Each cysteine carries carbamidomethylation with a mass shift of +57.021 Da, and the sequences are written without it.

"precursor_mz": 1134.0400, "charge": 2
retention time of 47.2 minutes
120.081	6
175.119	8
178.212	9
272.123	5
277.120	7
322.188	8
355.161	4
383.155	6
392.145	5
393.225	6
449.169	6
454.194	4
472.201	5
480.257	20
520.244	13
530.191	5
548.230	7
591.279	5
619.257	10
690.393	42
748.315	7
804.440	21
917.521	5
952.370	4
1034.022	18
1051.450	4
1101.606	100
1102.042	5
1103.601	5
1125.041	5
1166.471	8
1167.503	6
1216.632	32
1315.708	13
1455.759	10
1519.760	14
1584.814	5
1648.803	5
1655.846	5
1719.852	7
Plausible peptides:
- FEN(deam)GVAEGM(ox)VDPSLNPISAFR [very strong, 98%]
PTMs: deamidation on N3 and oxidation on M9 | Molecular formula: C99H151N25O34S | Calculated mass: 2266.0576 Da | Matched intensity: 83% | Measured neutral mass: 2266.065 Da
Explained peaks:
120.081	6 "Imm-F"
175.119	8 "y1"
178.212	9 "?"
272.123	5 "int N(deam)GV"
277.120	7 "b2"
322.188	8 "y2"
355.161	4 "?"
383.155	6 "?"
392.145	5 "b3"
393.225	6 "y3"
449.169	6 "b4"
454.194	4 "?"
472.201	5 "?"
480.257	20 "y4"
520.244	13 "a5"
530.191	5 "?"
548.230	7 "b5"
591.279	5 "?"
619.257	10 "?"
690.393	42 "y6"
748.315	7 "b7"
804.440	21 "y7"
917.521	5 "y8"
952.370	4 "b9"
1034.022	18 "?"
1051.450	4 "b10"
1101.606	100 "y10"
1102.042	5 "precursor-CH4SO++"
1103.601	5 "?"
1125.041	5 "precursor-H2O++"
1166.471	8 "b11"
1167.503	6 "?"
1216.632	32 "y11"
1315.708	13 "y12"
1455.759	10 "y14-CH4SO"
1519.760	14 "y14"
1584.814	5 "y15-CH4SO"
1648.803	5 "y15"
1655.846	5 "y16-CH4SO"
1719.852	7 "y16"

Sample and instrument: Conditions of this sample: run type: standard; material: synthetic tryptic peptide pool. MS2 spectra: HCD, acquired on Orbitrap Fusion ETD. These are synthetic peptides, not a digest.